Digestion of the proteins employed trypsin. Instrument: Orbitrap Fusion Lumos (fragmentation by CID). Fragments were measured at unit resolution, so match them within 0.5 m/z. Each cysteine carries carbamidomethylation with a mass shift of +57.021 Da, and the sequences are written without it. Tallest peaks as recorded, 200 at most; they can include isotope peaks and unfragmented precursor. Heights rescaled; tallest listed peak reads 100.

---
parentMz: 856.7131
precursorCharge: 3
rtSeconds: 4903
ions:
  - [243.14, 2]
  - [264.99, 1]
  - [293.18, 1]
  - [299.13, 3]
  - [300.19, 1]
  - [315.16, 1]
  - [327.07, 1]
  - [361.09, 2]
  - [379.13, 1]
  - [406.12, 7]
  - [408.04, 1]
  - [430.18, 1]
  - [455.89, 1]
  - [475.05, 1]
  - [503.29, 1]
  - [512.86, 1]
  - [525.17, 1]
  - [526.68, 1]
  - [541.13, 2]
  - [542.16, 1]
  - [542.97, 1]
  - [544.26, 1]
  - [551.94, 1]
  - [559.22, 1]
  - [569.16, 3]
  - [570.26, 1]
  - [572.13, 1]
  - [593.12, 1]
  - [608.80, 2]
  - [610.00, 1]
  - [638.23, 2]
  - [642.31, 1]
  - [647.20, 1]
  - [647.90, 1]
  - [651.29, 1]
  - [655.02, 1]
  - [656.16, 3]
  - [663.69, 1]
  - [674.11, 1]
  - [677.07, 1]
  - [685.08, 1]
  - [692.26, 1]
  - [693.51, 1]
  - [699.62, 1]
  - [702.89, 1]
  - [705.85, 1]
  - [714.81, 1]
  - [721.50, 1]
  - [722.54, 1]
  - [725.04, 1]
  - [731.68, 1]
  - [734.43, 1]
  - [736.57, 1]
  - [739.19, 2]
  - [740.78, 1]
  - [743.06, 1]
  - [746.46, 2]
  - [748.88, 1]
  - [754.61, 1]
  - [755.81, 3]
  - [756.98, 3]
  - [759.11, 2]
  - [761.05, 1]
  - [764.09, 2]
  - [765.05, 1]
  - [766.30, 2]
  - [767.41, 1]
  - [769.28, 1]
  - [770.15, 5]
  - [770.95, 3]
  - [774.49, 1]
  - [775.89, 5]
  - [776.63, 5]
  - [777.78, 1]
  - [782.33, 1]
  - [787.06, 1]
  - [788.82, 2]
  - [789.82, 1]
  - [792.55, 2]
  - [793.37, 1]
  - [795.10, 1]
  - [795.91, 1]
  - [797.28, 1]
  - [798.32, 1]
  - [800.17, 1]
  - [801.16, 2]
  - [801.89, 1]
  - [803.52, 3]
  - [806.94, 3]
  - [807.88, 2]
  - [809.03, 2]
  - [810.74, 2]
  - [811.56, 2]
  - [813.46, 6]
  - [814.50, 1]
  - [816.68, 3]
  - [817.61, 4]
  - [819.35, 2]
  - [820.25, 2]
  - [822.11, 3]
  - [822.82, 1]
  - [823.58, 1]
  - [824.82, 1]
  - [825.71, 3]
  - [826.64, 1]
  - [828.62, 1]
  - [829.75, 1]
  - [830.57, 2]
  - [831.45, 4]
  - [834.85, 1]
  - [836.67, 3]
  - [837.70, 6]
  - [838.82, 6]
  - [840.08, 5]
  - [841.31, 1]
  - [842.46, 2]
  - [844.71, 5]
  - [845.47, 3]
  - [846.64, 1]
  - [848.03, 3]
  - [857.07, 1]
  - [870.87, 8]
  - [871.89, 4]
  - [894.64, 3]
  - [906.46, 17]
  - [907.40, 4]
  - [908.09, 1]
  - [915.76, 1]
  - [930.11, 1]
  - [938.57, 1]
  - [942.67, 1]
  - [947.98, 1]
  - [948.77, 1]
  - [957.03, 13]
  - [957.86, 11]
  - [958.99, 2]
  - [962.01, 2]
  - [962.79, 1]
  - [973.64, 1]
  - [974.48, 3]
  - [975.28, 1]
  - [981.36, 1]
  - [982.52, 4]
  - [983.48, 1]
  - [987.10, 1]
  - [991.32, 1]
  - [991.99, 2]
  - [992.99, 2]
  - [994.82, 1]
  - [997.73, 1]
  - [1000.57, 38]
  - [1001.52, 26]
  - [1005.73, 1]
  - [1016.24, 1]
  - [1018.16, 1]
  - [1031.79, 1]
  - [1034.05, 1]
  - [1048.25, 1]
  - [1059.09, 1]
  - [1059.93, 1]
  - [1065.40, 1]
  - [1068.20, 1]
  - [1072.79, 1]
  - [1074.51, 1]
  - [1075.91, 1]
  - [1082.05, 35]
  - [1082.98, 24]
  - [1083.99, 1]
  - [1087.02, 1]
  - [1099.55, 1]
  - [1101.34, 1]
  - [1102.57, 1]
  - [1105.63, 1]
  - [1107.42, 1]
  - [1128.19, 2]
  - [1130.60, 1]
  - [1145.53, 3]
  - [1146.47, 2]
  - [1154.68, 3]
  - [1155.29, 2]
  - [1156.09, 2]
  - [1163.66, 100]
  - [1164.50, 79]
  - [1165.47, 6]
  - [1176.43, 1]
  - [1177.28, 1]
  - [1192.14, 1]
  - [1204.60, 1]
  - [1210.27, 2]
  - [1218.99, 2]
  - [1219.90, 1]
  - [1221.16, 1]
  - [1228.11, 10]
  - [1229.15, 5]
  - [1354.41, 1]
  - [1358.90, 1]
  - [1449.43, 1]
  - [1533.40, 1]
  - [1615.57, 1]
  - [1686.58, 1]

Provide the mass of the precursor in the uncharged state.
(m/z − 1.00728) × 3 = 2567.117 Da.

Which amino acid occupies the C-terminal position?
It is lysine (K).

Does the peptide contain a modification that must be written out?
No modification to report.

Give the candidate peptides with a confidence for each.
IEYYSTADDYMDMEGVVRDPAK (0.99)

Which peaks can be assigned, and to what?
b2 (243.14) | b3 (406.12) | b5 (656.16) | y13 2+ (755.81) | y15 2+ (870.87) | y16 2+ (906.46) | y17 2+ (957.03) | y18 2+ (1000.57) | y19 2+ (1082.05) | y20 2+ (1163.66) | y21 2+ (1228.11)